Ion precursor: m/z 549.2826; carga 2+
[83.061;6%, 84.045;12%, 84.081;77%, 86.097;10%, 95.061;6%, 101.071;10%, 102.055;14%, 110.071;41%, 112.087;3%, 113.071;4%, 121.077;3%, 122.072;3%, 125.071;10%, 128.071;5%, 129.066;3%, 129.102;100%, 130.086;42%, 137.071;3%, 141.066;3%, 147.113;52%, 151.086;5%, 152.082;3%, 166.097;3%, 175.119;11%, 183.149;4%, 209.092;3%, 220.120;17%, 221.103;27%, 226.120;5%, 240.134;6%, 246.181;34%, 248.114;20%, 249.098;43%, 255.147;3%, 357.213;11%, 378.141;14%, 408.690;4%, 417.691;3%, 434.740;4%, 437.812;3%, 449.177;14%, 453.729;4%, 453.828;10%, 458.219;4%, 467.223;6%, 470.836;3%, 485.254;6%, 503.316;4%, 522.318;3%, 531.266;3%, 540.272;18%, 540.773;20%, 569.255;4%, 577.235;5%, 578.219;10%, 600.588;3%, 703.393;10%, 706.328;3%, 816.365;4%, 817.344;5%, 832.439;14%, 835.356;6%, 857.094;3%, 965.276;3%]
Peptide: QHEAEKEVK [99%]
Modified residues: none
Calculated mass: 1096.5513 Da
Precursor error: -0.6 ppm
Matched intensity: 74%
Bond coverage: 6 of 8
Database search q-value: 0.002
Source protein: Cell division control protein 48 (CDC48, P25694)
Residues: 718-726
Stretches of unproven order: A4-E5, K6-E7
Peak labels: 84.05 (imm. E-18) | 84.08 (imm. K-17) | 101.07 (a1) | 102.06 (imm. E) | 110.07 (imm. H) | 129.10 (y1-18) | 130.09 (y1-17) | 147.11 (y1) | 246.18 (y2) | 248.11 (b2-18) | 249.10 (b2-17) | 357.21 (y3-18) | 378.14 (b3-17) | 417.69 (b7-18^2) | 449.18 (b4-17) | 467.22 (b8-18^2) | 485.25 (y8^2) | 503.32 (y4) | 540.27 (parent-18^2) | 540.77 (parent-17^2) | 577.24 (b5-18) | 578.22 (b5-17) | 703.39 (y6) | 832.44 (y7) | 835.36 (b7-17)

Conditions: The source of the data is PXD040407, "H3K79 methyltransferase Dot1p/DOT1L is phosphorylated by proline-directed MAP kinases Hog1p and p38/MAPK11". The sample originates from Saccharomyces cerevisiae. The study maps sites on the H3K79 methyltransferase Dot1p that are phosphorylated by the MAP kinase Hog1p, using in vitro kinase assays with dead-kinase controls (Hog1p-K52R, Hog1p-D144A) to rule out co-purified kinases. This entry holds one run: Dot1p purified from a yeast hog1 slt2 double-knockout strain. Sample conditions: material: purified Dot1p protein (gel band). Cleavage enzyme: trypsin. Acquisition was done on Q Exactive HF.